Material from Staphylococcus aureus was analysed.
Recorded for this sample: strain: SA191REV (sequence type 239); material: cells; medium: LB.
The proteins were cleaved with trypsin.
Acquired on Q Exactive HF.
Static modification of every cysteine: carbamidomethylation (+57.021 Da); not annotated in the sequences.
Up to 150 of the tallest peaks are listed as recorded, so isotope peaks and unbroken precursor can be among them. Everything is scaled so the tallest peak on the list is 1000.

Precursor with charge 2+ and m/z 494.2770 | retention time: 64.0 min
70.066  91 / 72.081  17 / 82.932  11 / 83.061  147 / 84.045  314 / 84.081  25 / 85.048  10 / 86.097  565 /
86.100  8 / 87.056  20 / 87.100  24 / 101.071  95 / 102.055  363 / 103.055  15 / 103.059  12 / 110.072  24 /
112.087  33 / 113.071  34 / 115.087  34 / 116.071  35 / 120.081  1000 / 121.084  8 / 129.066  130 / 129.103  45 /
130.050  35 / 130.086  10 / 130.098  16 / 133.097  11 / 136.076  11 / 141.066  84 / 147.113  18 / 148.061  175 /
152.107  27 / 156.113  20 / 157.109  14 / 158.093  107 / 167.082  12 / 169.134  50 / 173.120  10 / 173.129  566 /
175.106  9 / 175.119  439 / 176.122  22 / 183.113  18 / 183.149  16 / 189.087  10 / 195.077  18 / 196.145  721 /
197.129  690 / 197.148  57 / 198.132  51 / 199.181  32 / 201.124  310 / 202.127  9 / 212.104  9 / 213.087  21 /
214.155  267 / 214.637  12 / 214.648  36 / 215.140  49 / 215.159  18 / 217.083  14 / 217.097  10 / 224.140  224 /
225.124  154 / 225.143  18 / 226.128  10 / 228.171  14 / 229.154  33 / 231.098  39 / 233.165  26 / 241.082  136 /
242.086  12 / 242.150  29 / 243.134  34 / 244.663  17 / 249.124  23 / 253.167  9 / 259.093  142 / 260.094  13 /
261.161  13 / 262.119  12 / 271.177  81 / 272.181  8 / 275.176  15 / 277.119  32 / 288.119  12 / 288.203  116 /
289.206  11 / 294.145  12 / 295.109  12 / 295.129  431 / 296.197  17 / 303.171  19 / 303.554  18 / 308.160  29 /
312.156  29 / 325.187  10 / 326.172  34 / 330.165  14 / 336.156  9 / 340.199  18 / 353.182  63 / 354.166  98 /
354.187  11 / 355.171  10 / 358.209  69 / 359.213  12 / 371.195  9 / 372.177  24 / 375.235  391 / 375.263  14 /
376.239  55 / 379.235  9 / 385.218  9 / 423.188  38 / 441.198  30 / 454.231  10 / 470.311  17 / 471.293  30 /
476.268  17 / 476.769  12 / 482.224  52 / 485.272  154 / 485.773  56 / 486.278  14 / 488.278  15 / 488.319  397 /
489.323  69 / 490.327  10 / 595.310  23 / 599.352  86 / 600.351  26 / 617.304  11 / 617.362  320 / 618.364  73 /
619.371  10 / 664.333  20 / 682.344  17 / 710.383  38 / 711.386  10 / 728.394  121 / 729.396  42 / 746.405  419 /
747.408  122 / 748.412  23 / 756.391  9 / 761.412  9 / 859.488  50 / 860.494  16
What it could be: {"QLEELSLR": "99%"}
PTMs: none
Molecular formula: C42H74N12O15
Monoisotopic mass: 986.5397 Da
Source protein: Aspartate--tRNA ligase (aspS, P67014)
Taxon: Staphylococcus aureus
Precursor neutral mass: 986.539 Da
Interpreted peaks: {"86.097": "imm L/I", "175.119": "y1", "746.405": "y6", "488.319": "y4", "375.235": "y3", "102.055": "imm E", "617.362": "y5", "84.045": "imm E-H2O", "214.155": "a2", "224.140": "b2-H2O", "225.124": "b2-NH3", "485.272": "prec-H2O^2", "747.408": "y6+i", "728.394": "y6-H2O", "288.203": "y2", "158.093": "y1-NH3", "354.166": "b3-NH3", "101.071": "a1", "599.352": "y5-H2O", "271.177": "y2-NH3", "618.364": "y5+i", "358.209": "y3-NH3", "489.323": "y4+i", "353.182": "b3-H2O", "485.773": "prec-H2O^2+i", "376.239": "y3+i", "482.224": "b4-H2O", "859.488": "y7", "729.396": "y6-H2O+i", "112.087": "imm R-NH3", "471.293": "y4-NH3", "312.156": "internal-ELS-H2O", "242.150": "b2", "600.351": "y5-H2O+i", "87.100": "imm L/I+i", "372.177": "internal-LEE", "748.412": "y6+2i", "595.310": "b5-H2O", "176.122": "y1+i", "225.143": "b2-H2O+i", "244.663": "y4^2", "470.311": "y4-H2O", "682.344": "b6-H2O", "860.494": "y7+i", "330.165": "internal-ELS", "157.109": "y1-H2O", "486.278": "prec-H2O^2+2i", "359.213": "y3-NH3+i", "103.059": "imm E+i", "289.206": "y2+i", "354.187": "b3-H2O+i", "226.128": "b2-NH3+i", "85.048": "imm E-H2O+i", "490.327": "y4+2i", "619.371": "y5+2i", "355.171": "b3-NH3+i", "371.195": "b3", "272.181": "y2-NH3+i"}